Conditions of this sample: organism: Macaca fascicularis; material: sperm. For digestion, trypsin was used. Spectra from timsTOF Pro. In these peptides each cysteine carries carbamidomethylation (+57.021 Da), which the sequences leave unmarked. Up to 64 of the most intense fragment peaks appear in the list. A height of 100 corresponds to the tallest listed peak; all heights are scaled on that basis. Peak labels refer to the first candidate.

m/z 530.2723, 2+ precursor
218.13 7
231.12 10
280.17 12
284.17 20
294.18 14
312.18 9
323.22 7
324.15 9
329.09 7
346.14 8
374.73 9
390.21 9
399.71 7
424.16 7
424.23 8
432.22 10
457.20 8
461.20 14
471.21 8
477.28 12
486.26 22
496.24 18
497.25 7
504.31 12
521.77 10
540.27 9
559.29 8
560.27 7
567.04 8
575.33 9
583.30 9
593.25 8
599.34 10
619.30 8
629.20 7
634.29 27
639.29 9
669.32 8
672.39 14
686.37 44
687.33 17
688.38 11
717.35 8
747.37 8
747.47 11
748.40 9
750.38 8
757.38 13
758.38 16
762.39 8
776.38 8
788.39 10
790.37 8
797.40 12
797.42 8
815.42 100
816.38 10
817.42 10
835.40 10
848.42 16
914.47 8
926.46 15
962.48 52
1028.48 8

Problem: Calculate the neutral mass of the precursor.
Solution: It is 1058.530 Da, since (m/z − 1.00728) × 2 gives that value.

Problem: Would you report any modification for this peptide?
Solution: None.

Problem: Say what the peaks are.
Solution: 284.17 is y2+, 461.20 is b4+, 486.26 is y4+, 599.34 is y5+, 686.37 is y6+, 758.38 is b7-H2O+, 776.38 is b7+, 797.42 is y7-H2O+, 815.42 is y7+, 962.48 is y8+

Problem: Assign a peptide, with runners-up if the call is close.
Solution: PFESLTTHK
Estimated probability: 99%

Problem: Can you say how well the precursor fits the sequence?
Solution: Computed m/z 530.2771, giving -9.1 ppm error.

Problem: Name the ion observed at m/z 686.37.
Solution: That's y6+ at m/z 686.37, in other words the last 6 residues (SLTTHK), charge 1+.

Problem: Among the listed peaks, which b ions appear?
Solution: b4 and b7.